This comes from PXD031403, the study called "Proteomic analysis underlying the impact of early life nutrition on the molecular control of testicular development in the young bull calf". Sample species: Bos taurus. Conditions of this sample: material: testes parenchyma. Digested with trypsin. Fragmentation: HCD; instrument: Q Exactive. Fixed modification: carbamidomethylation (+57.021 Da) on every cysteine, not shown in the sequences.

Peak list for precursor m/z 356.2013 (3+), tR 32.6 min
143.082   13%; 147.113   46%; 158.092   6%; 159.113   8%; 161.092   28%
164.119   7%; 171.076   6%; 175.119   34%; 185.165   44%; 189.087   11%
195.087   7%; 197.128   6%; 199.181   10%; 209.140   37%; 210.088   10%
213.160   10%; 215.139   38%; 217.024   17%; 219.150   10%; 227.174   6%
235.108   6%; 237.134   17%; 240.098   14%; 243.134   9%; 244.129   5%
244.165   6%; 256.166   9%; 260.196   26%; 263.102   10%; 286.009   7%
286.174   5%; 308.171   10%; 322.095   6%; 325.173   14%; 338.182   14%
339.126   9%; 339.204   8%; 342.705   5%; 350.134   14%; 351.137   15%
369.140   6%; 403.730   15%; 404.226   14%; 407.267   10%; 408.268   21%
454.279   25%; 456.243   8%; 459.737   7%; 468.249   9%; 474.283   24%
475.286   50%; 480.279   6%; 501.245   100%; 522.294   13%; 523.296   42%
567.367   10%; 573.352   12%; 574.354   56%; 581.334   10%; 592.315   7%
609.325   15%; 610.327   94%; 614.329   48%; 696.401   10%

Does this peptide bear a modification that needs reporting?
No.

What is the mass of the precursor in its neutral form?
From (m/z − 1.00728) × 3 we get 1065.582 Da.

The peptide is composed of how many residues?
The peptide is 9 residues long.

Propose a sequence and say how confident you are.
* LEQELGHLK - 0.99

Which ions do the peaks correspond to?
147.11 → y1+
215.14 → a2+
243.13 → b2+
260.20 → y2+
403.73 → y7-H2O++
404.23 → y7-NH3++
454.28 → y4+
468.25 → y8-H2O++
567.37 → y5+
696.40 → y6+

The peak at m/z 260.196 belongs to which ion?
The peak at m/z 260.196 is assigned to y2+, which represents the last 2 residues (LK), charge 1+.

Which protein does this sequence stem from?
Sad1 and UNC84 domain containing 1 (SUN1, A0AAA9TPL0), residues 594 to 602.

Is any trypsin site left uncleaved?
No site was missed.

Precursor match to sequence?
theoretical_mz=356.2012; error=+0.2 ppm.